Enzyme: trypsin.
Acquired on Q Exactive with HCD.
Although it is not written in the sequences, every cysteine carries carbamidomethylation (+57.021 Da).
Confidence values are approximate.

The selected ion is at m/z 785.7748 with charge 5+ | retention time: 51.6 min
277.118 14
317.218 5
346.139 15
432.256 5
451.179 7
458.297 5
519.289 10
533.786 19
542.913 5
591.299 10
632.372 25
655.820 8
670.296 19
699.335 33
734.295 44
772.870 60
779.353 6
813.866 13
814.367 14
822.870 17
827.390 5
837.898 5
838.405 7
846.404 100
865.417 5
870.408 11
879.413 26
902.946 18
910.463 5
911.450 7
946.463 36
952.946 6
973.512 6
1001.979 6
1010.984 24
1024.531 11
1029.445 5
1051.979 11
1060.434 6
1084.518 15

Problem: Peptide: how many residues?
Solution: 34 residues in total.

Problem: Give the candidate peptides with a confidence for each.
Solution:
#1 M(+15.99)M(+15.99)RPGEPPTKEAAESLFESLFFSEDRYDLSTVGR	99%

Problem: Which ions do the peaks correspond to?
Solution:
277.12: FE internal
432.26: y4
451.18: b3
519.29: y5
533.79: y9(2+)
591.30: y10(2+)
632.37: y6
655.82: y11(2+)
670.30: b6-CH4SO
699.34: y12(2+)
734.30: b6
772.87: y13(2+)
779.35: b14(2+)
813.87: b15-H2O(2+)
814.37: b15-H2O(2+) 13C
822.87: b15(2+)
837.90: y14-NH3(2+)
838.41: y14-NH3(2+) 13C
846.40: y14(2+)
870.41: b16-H2O(2+)
879.41: b16(2+)
902.95: y15(2+)
910.46: y8
946.46: y16(2+)
952.95: b17(2+)
1001.98: y17-H2O(2+)
1010.98: y17(2+)
1029.45: b9
1051.98: b19-H2O(2+)
1084.52: y18(2+)